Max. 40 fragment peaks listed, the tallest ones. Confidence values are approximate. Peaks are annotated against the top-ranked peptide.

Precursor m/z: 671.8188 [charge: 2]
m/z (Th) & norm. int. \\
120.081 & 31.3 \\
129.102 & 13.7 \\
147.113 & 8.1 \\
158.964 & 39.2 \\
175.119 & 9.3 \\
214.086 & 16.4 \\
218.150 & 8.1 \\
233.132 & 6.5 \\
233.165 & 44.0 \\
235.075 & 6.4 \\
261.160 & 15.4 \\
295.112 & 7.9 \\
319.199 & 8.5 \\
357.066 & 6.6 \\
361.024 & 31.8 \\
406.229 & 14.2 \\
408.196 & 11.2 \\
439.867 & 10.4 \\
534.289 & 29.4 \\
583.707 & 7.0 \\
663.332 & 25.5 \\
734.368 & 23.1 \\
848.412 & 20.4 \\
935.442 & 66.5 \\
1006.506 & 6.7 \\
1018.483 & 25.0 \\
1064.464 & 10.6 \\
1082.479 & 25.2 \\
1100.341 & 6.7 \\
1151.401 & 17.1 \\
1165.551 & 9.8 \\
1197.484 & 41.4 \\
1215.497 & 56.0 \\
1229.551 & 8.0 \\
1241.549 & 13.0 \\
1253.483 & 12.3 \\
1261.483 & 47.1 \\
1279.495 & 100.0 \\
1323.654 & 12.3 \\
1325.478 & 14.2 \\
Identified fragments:
120.081 imm F
129.102 y1-H2O
147.113 y1
218.150 y2
233.165 a2
235.075 int(M(ox)S)
261.160 b2
295.112 int(FM(ox))
319.199 y3
406.229 y4
408.196 b3
534.289 y6
663.332 y7
734.368 y8
848.412 y9
935.442 y10
1018.483 y11-CH4SO
1064.464 y11-H2O
1082.479 y11
1165.551 y12-CH4SO
1229.551 y12
Interpretation: LFM(ox)SNAEGASTAK
Reliability: firm
Mass error: -0.3 ppm
Intensity explained: 48%
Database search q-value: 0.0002
Taxon: Candidatus Nitrosocaldus
Residues whose order the peaks leave open: G8-A9

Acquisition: Sample species: Candidatus Nitrosocaldus cavascurensis. The study investigates the subunit composition of the archaeal ammonia monooxygenase (AMO) complex using blue-native PAGE complexome profiling of membrane protein complexes. This dataset covers the thermophilic ammonia-oxidizing archaeon Nitrosocaldus cavascurensis, grown as a bioreactor batch culture; selected gel bands from one membrane preparation were analysed by mass spectrometry. Recorded for this sample: material: cell membrane fraction; medium: freshwater medium with 1 mM ammonium chloride and 1 mM pyruvate; setting: bioreactor batch culture at 68 °C, pH 7.0; extract: n-dodecyl-beta-D-maltoside solubilized membrane proteins, blue-native PAGE gel bands. Digestion protease: trypsin. Spectrometer: Q Exactive HF. Fragment peaks have been charge-reduced to 1+ wherever their charge could be determined.